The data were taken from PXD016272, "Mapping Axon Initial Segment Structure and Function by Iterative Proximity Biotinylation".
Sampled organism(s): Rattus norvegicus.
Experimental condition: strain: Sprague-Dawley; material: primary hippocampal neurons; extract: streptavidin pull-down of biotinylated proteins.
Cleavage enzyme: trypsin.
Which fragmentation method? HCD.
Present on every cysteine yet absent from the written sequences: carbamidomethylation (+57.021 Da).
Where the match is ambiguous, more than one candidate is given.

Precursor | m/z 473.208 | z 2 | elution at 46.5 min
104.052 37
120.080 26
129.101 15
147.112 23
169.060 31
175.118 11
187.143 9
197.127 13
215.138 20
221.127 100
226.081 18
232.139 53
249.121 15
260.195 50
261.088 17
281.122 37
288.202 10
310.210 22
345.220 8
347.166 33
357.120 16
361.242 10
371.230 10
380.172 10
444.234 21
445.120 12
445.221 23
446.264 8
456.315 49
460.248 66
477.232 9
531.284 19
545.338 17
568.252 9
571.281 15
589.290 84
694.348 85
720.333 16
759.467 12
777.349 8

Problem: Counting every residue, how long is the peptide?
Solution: Residues: 8.

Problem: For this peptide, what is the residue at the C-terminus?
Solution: That is arginine (R).

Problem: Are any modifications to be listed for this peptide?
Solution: Yes. Modification entry: cyclisation to pyroglutamate on the N-terminus.

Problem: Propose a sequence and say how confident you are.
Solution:
#1 (-17.03)-QNMGDELR - very high

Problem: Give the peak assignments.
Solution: y5 (589.290) | imm M (104.052) | b2 (226.081) | b3 (357.120) | y6 (720.333) | y5-H2O (571.281) | y1 (175.118) | y2 (288.202)

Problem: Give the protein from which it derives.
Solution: Ig-like domain-containing protein (A0ABK0L7U5), residues 66 to 73 (not unique: other genes encoding it, 4).